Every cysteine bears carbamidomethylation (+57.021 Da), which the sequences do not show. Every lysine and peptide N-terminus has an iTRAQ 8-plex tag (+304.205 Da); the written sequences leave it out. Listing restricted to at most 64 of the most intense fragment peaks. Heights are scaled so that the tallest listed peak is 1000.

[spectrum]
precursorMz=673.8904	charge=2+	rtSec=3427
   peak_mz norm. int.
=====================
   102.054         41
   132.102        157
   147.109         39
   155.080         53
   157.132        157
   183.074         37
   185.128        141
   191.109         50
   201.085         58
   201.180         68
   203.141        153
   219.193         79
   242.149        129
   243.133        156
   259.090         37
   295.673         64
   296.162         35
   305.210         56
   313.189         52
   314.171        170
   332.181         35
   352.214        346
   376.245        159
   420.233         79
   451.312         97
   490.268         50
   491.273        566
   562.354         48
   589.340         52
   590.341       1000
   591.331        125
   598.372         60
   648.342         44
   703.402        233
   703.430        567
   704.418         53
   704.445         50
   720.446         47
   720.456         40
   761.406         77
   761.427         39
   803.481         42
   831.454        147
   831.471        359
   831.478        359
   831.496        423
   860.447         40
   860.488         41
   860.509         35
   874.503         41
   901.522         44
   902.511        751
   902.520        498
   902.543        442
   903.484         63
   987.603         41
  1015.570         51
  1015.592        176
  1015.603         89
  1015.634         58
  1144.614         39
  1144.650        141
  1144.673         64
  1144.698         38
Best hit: ADVLQALEAI (99%)
Molecular formula: C53[13C]7H103N14[15N]O19 | Calculated monoisotopic mass: 1345.7760 Da | Mass error: -7.2 ppm | Intensity explained: 49% | Cleavages seen: 9 of 9 | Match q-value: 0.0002 | Observed mass: 1345.766 Da
Fragment assignments: imm. E (102.054) | y(1) (132.102) | internal-EA-H2O (183.074) | y(2)-H2O (185.128) | internal-EA (201.085) | y(2) (203.141) | internal-LQ (242.149) | internal-LE (243.133) | intact tag (305.210) | internal-LQA (313.189) | y(3)-H2O (314.171) | y(3) (332.181) | b(1) (376.245) | b(2) (491.273) | a(3) (562.354) | b(3) (590.341) | b(4) (703.430) | b(5) (831.496) | b(6) (902.520) | b(7) (1015.603) | b(8) (1144.650)

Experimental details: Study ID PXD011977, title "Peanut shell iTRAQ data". Organism(s): Arachis hypogaea. Sample details: run type: fraction series; material: shell; extract: high-pH reversed-phase peptide fraction; itraq channels: mixed treatment conditions. Proteolytic enzyme: trypsin. Recorded on TripleTOF 5600.